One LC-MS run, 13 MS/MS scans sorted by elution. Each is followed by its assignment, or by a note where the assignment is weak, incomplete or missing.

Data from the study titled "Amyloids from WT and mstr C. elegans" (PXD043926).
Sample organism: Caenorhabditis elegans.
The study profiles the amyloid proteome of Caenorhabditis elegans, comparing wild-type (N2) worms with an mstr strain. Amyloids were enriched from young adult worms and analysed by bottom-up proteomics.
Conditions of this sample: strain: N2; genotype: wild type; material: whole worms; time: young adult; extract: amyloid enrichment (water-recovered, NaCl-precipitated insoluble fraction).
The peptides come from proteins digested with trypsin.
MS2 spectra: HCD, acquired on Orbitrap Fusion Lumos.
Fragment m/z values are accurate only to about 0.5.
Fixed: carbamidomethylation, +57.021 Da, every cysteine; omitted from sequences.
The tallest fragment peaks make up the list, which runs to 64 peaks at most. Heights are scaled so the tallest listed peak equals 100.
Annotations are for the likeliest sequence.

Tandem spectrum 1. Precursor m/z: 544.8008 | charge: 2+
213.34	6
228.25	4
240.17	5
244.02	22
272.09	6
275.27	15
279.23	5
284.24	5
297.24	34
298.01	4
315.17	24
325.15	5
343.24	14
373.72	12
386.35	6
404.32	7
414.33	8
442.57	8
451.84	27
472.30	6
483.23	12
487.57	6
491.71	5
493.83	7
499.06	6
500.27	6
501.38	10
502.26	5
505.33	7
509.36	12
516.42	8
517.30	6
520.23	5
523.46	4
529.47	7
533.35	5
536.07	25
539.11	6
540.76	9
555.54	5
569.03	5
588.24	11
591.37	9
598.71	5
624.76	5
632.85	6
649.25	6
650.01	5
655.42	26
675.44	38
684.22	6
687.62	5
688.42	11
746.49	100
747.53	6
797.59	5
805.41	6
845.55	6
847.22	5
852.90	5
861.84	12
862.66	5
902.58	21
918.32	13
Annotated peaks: 275.27: y_2, 404.32: y_3, 675.44: y_6, 746.49: y_7, 373.72: y_7++, 845.55: y_8, 902.58: y_9, 451.84: y_9++, 509.36: y_10++, 244.02: b_3, 343.24: b_4, 414.33: b_5, 501.38: b_6, 325.15: b_4-H2O, 483.23: b_6-H2O, 315.17: a_4, 536.07: prec-H2O++, 747.53: y_7 13C
Ranked matches:
1) AN(deam)GVASALEKK | secure

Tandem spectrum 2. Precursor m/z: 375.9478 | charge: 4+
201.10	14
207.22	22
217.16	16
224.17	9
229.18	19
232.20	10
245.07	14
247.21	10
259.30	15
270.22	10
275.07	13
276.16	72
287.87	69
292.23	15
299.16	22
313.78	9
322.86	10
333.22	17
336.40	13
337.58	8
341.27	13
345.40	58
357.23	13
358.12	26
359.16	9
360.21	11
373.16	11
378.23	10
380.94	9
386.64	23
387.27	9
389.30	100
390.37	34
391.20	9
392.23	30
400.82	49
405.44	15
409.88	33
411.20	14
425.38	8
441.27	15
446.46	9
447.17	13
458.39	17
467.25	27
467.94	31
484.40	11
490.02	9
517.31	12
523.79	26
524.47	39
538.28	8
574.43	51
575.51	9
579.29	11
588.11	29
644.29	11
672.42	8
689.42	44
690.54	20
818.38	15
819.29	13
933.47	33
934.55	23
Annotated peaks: 276.16: y_2, 389.30: y_3, 517.31: y_4, 574.43: y_5, 287.87: y_5++, 689.42: y_6, 345.40: y_6++, 818.38: y_7, 409.88: y_7++, 933.47: y_8, 467.25: y_8++, 523.79: y_9++, 588.11: y_10++, 392.23: y_10+++, 672.42: y_6-NH3, 299.16: a_2, 390.37: y_3 13C, 575.51: y_5 13C, 690.54: y_6 13C, 934.55: y_8 13C
Ranked matches:
1) YYKIDEN(deam)GKITR | secure

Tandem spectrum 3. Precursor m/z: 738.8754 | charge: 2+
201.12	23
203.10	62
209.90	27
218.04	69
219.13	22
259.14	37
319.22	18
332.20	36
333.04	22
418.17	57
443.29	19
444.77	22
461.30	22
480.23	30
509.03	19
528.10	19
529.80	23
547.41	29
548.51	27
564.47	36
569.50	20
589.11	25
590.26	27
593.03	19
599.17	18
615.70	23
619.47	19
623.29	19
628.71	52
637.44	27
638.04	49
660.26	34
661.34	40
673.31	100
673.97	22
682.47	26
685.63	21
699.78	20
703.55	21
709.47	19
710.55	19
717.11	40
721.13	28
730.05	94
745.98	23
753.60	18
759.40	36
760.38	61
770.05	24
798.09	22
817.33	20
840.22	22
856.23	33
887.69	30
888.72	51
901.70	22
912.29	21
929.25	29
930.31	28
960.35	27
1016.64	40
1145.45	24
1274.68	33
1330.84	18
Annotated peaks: 218.04: y_2, 418.17: y_4, 547.41: y_5, 660.26: y_6, 759.40: y_7, 887.69: y_8, 1016.64: y_9, 509.03: y_9++, 1145.45: y_10, 1274.68: y_11, 638.04: y_11++, 673.31: y_12++, 203.10: b_2, 332.20: b_3, 461.30: b_4, 590.26: b_5, 817.33: b_7, 201.12: y_2-NH3, 443.29: b_4-H2O, 730.05: prec-H2O++
Ranked matches:
1) MAEEQ(deam)KVLEAEAK | uncertain
2) MAEEQKVLEAEAK via the M+1 peak | outside chance

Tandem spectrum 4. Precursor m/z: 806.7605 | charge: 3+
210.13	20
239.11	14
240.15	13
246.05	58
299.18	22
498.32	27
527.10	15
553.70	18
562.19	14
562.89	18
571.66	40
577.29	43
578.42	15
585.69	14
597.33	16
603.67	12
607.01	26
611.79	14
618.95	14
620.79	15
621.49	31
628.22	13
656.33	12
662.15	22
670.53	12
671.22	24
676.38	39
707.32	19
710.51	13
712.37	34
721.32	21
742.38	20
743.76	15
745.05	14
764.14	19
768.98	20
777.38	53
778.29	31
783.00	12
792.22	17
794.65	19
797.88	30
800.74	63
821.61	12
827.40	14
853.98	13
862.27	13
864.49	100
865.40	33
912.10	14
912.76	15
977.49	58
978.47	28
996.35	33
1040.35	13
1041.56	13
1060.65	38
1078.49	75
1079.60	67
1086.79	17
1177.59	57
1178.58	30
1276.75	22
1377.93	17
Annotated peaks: 246.05: y_2, 577.29: y_5, 676.38: y_6, 777.38: y_7, 864.49: y_8, 977.49: y_9, 1078.49: y_10, 1177.59: y_11, 1276.75: y_12, 996.35: y_19++, 707.32: y_20+++, 783.00: y_22+++, 299.18: b_3, 498.32: b_5, 571.66: b_11++, 620.79: b_12++, 670.53: b_13++, 721.32: b_14++, 1086.79: b_21++, 912.10: b_18-H2O++, 800.74: prec-H2O+++, 578.42: y_5 13C, 778.29: y_7 13C, 865.40: y_8 13C, 978.47: y_9 13C, 1178.58: y_11 13C
Ranked matches:
1) AVQKAGNENKTVVTLSTVTDDAR via the M+1 peak | probable

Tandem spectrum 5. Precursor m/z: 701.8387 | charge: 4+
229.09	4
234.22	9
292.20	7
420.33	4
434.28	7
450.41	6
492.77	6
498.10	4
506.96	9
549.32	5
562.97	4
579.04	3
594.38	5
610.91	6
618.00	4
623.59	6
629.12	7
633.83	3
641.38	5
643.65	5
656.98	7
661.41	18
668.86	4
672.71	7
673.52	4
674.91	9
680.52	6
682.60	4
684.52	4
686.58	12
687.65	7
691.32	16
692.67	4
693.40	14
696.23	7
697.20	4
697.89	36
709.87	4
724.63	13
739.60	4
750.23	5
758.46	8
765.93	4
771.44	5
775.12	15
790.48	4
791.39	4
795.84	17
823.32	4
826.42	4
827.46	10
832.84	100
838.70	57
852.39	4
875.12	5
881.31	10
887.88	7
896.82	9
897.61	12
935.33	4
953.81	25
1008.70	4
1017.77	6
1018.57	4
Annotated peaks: 234.22: y_2, 434.28: y_4, 549.32: y_5, 674.91: y_12++, 739.60: y_13++, 775.12: y_14++, 832.84: y_15++, 896.82: y_16++, 953.81: y_17++, 724.63: y_19+++, 795.84: y_21+++, 838.70: y_22+++, 292.20: b_2, 420.33: b_3, 771.44: b_6, 506.96: b_8++, 661.41: y_6-NH3
Ranked matches:
1) YKQLTHQLEDAEERADQAEN(deam)SLSK | probable

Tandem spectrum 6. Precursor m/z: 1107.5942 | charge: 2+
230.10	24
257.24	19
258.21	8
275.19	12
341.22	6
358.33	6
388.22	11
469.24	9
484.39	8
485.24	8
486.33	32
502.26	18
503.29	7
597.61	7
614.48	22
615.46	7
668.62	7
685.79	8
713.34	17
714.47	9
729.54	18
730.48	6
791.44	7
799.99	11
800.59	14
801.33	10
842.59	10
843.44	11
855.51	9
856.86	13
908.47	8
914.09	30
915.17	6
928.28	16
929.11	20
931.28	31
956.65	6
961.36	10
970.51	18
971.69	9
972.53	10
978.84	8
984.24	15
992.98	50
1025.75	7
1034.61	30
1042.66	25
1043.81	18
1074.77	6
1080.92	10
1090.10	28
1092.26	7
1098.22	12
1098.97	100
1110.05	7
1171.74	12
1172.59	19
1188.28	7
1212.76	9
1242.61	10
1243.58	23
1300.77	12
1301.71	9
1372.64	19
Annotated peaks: 275.19: y_2, 388.22: y_3, 502.26: y_4, 801.33: y_7, 1172.59: y_10, 1243.58: y_11, 1372.64: y_12, 929.11: y_16++, 992.98: y_17++, 230.10: b_2, 358.33: b_3, 486.33: b_4, 614.48: b_5, 713.34: b_6, 842.59: b_7, 1042.66: b_9, 1171.74: b_10, 1300.77: b_11, 914.09: b_16++, 970.51: b_17++, 1034.61: b_18++, 257.24: y_2-H2O, 484.39: y_4-H2O, 341.22: b_3-NH3, 469.24: b_4-NH3, 1098.97: prec-H2O++, 503.29: y_4 13C, 714.47: b_6 13C, 1043.81: b_9 13C, 1301.71: b_11 13C
Ranked matches:
1) TQKKQVEEAEELAN(deam)LNLQK | uncertain
2) TQKKQVEEAEELANLNLQK via the M+1 peak | uncertain

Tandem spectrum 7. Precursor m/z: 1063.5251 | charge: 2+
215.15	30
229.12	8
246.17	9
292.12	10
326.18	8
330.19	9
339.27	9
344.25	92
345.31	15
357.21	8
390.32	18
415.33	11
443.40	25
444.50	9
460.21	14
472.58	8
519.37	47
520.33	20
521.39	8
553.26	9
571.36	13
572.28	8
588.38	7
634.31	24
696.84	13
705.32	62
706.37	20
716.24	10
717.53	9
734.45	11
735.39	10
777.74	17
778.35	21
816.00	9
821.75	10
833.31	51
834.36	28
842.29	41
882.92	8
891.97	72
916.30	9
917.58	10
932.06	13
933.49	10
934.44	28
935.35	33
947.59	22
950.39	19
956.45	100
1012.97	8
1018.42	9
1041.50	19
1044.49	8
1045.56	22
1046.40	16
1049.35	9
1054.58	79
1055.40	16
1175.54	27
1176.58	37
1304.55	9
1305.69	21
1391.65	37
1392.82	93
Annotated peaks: 390.32: y_3, 519.37: y_4, 634.31: y_5, 705.32: y_6, 833.31: y_7, 934.44: y_8, 1175.54: y_10, 588.38: y_10++, 1304.55: y_11, 1391.65: y_12, 842.29: y_14++, 956.45: y_16++, 215.15: b_2, 344.25: b_3, 443.40: b_4, 571.36: b_5, 734.45: b_6, 950.39: b_8, 1044.49: y_9-H2O, 326.18: b_3-H2O, 553.26: b_5-H2O, 716.24: b_6-H2O, 717.53: b_6-NH3, 933.49: b_8-NH3, 415.33: a_4, 1045.56: b_9-H2O or y_9-NH3, 444.50: b_4 13C, 520.33: y_4 13C, 834.36: y_7 13C
Ranked matches:
1) TIEVQYSELQTKADEQSR via the M+1 peak | favoured
2) TIEVQYSELQ(deam)TKADEQSR | outside chance

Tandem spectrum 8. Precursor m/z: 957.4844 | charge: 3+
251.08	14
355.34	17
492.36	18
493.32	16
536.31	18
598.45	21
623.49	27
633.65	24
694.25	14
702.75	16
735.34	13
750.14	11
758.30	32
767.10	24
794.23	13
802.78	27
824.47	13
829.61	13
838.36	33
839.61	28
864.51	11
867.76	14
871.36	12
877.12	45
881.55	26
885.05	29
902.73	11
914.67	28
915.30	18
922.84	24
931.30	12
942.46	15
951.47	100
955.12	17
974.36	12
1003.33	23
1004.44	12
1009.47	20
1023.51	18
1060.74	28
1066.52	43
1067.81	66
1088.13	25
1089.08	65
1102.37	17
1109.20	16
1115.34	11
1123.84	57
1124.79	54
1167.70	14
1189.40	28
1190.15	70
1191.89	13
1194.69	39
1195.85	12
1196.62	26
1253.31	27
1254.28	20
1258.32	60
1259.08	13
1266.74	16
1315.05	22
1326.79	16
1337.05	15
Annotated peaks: 536.31: y_5, 1009.47: y_10, 1066.52: y_11, 1194.69: y_12, 633.65: y_13++, 1003.33: y_19++, 1088.13: y_21++, 1123.84: y_22++, 1189.40: y_23++, 355.34: b_3, 492.36: b_4, 623.49: b_5, 864.51: b_8, 767.10: b_13++, 802.78: b_14++, 838.36: b_15++, 974.36: b_18++
Ranked matches:
1) KLLHMAGIEDCYTAAKGSTATLGNFAK via the M+2 peak | secure

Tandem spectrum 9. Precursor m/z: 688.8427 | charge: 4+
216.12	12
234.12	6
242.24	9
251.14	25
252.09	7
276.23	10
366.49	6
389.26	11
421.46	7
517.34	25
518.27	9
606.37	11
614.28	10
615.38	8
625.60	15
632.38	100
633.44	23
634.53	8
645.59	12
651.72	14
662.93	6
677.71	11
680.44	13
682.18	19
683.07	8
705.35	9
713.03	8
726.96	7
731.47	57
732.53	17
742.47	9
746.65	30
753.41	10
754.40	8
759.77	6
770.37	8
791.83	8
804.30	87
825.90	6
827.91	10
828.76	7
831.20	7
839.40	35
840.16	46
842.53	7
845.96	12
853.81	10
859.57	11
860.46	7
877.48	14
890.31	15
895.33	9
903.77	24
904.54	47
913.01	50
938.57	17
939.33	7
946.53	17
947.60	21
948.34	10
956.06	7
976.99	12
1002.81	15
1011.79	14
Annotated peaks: 276.23: y_2, 389.26: y_3, 517.34: y_4, 632.38: y_5, 731.47: y_6, 859.57: y_7, 946.53: y_8, 251.14: b_2, 753.41: b_7, 625.60: b_11++, 682.18: b_12++, 746.65: b_13++, 804.30: b_14++, 839.40: b_15++, 947.60: b_17++, 1011.79: b_18++, 842.53: y_7-NH3, 938.57: b_17-H2O++, 518.27: y_4 13C, 633.44: y_5 13C, 732.53: y_6 13C, 860.46: y_7 13C
Ranked matches:
1) LHSENGDLVRQLEDAESQVN(deam)QLTR | probable
2) LHSENGDLVRQLEDAESQVNQ(deam)LTR | outside chance

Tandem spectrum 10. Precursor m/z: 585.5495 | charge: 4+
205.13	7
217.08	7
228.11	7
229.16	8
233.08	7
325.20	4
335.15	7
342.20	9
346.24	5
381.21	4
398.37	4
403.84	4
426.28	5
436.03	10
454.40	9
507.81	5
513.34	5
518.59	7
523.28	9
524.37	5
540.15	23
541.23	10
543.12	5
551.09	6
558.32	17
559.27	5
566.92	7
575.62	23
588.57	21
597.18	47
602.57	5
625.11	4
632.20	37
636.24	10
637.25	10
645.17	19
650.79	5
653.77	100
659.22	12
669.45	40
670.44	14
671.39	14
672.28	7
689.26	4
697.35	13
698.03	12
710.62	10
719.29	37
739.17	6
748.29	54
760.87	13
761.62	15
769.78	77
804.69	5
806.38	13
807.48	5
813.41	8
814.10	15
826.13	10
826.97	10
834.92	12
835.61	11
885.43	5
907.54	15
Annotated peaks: nothing assigned
Ranked matches: no reliable match

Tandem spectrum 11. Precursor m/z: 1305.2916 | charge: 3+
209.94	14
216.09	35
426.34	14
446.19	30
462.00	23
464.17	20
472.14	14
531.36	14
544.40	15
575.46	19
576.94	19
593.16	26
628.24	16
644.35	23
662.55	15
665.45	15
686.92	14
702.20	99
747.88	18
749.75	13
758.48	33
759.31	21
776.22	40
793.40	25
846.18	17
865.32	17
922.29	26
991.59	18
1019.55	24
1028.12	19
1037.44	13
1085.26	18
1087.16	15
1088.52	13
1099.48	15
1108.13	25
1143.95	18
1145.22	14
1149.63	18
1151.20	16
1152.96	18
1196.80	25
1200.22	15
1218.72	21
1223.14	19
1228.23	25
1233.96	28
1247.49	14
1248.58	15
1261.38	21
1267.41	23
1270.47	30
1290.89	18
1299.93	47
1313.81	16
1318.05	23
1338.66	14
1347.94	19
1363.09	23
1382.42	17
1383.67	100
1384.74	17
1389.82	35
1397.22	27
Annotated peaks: 662.55: y_6, 776.22: y_7, 1019.55: y_9, 1218.72: y_11, 702.20: y_13++, 1087.16: y_20++, 1152.96: y_21++, 922.29: y_25+++, 216.09: b_2, 464.17: b_4, 593.16: b_5, 793.40: b_7, 1149.63: b_11, 1028.12: b_19++, 446.19: b_4-H2O, 758.48: y_14++ or y_7-H2O
Ranked matches:
1) NTTFEAEGGELPYEAMKVSETIIPSQAGWNKGDSQK via the M+1 peak | probable

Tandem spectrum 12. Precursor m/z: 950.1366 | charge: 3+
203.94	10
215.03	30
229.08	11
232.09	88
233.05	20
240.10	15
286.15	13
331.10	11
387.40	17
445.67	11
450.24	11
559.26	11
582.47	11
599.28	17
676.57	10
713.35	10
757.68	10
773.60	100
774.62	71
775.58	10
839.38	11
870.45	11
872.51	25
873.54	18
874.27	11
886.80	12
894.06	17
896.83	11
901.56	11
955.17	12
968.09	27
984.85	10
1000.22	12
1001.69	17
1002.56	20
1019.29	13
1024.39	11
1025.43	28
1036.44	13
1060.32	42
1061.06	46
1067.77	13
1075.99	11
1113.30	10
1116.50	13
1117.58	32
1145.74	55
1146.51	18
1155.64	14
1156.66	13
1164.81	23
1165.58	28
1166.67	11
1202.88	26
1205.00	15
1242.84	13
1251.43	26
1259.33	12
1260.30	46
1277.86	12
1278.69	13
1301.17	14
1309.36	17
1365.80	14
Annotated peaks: 450.24: y_3, 676.57: y_5, 773.60: y_6, 387.40: y_6++, 872.51: y_7, 1001.69: y_8, 1164.81: y_9, 1277.86: y_10, 1060.32: y_17++, 1116.50: y_18++, 1259.33: y_21++, 232.09: b_2, 331.10: b_3, 559.26: b_5, 286.15: y_2-NH3, 599.28: b_6-NH3, 873.54: y_7 13C
Ranked matches:
1) ACVNNGIADFNSCFLYEVPLLFRK via the M+1 peak | probable
2) ACVNNGIADFN(deam)SCFLYEVPLLFRK | outside chance

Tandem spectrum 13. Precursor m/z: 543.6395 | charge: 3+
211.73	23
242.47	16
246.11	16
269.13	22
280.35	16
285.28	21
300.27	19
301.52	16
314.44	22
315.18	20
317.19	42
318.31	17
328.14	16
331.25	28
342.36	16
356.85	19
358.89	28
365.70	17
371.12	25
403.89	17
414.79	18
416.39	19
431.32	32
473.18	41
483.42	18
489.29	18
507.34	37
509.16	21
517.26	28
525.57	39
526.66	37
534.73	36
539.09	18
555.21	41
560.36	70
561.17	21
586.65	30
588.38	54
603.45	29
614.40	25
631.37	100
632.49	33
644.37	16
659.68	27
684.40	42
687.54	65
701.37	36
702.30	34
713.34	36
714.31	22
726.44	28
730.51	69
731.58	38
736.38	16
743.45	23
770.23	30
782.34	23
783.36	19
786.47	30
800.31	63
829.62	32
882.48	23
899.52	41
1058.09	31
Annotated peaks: 431.32: y_3, 560.36: y_4, 631.37: y_5, 730.51: y_6, 829.62: y_7, 786.47: y_14++, 473.18: b_5, 701.37: b_7, 899.52: b_9, 300.27: y_2-H2O, 342.36: b_7-H2O++, 882.48: b_9-NH3, 614.40: y_11++ or y_5-NH3, 561.17: y_4 13C, 632.49: y_5 13C, 731.58: y_6 13C
Ranked matches:
1) GVMNAVEVVVAELK(carb)K | probable